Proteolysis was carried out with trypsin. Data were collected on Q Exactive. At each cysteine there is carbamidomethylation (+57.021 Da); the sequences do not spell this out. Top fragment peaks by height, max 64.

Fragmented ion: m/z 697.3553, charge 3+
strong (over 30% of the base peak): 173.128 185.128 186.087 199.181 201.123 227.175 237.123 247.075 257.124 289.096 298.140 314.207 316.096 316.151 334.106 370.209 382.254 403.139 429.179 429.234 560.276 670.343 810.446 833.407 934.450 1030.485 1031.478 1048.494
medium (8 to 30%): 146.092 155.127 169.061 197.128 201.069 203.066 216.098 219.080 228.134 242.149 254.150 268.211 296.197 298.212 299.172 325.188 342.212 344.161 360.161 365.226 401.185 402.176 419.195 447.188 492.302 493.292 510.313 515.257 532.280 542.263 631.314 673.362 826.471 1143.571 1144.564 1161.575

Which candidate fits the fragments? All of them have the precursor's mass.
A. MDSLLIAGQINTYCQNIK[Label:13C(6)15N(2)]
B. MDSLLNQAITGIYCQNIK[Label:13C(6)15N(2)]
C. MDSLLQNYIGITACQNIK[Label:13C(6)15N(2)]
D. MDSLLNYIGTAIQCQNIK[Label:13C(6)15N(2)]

A fits best. In terms of matched b and y ions, the counts are 14 for A, 11 for B, 9 for C and 9 for D.

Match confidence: near certain
Peak labels:
mz,ion
670.343,y5
1048.494,y8
257.124,int. AGQ
334.106,b3
247.075,b2
316.096,b3-H2O
833.407,y6
186.087,int. GQ
934.450,y7
1031.478,y8-NH3
201.123,int. SL
429.234,int. DSLL
314.207,int. SLL
298.140,int. DSL-H2O
316.151,int. DSL
199.181,int. LL-CO
560.276,b5
1030.485,y8-H2O
403.139,int. CQN
289.096,int. CQ
382.254,y3
227.175,int. LL
185.128,int. IA
429.179,b4-H2O
173.128,int. SL-CO
370.209,int. IAGQ
155.127,y1
447.188,b4
219.080,a2
296.197,int. SLL-H2O
510.313,y4
1161.575,y9
493.292,y4-NH3
532.280,a5
419.195,a4
673.362,b6
1144.564,y9-NH3
242.149,int. QI
268.211,y2
492.302,y4-H2O
216.098,int. NT
299.172,int. GQI
228.134,int. IN
542.263,b5-H2O
1143.571,y9-H2O
365.226,y3-NH3
298.212,int. LIA
203.066,int. DS